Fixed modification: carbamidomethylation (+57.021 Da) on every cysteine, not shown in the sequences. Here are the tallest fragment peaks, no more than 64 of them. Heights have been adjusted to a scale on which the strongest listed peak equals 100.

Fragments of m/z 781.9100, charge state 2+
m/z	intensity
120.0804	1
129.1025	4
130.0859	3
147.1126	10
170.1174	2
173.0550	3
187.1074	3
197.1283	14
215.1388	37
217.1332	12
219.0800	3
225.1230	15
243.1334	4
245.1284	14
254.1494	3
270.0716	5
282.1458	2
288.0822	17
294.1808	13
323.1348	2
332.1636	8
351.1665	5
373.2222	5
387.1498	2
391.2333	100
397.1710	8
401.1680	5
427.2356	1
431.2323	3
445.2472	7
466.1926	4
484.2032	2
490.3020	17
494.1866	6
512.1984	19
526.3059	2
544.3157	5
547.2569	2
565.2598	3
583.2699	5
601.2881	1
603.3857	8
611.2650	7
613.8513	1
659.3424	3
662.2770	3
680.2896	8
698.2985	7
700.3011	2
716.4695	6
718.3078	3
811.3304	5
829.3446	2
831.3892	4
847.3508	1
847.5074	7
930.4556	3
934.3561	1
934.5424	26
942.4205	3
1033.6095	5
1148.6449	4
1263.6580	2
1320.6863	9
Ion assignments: 120.0804 is imm. F | 129.1025 is y_1-18 | 130.0859 is y_1-17 | 147.1126 is y_1 | 173.0550 is internal GD | 187.1074 is internal VS | 197.1283 is internal VP | 215.1388 is a_2 | 217.1332 is internal PF-28 | 219.0800 is internal SM | 225.1230 is b_2-18 | 243.1334 is b_2 | 245.1284 is internal PF | 282.1458 is b_3-18 | 288.0822 is internal GDN(+0.98) | 294.1808 is y_2 | 332.1636 is internal SMI | 373.2222 is y_3-18 | 387.1498 is internal GDN(+0.98)V | 391.2333 is y_3 | 397.1710 is b_4-18 | 401.1680 is internal LGDN(+0.98) | 431.2323 is internal VSMI | 445.2472 is internal SMIL | 490.3020 is y_4 | 512.1984 is b_5-18 | 603.3857 is y_5 | 611.2650 is b_6-18 | 698.2985 is b_7-18 | 716.4695 is y_6 | 829.3446 is b_8-18 | 847.3508 is b_8 | 847.5074 is y_7 | 934.5424 is y_8 | 942.4205 is b_9-18 | 1033.6095 is y_9 | 1148.6449 is y_10 | 1263.6580 is y_11 | 1320.6863 is y_12
Peptide call: ELGDN(+0.98)VSMILVPFK (prob. 99%)
Explained intensity: 84% | Bonds covered: 12 of 13 | From protein: CMP-N-acetylneuraminate-beta-galactosamide-alpha-2,3-sialyltransferase 1 (ST3GAL1, Q11201) | Taxon: Homo sapiens

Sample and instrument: Sample origin: Homo sapiens. Proteolytic enzyme: trypsin. Method used for fragmentation: HCD.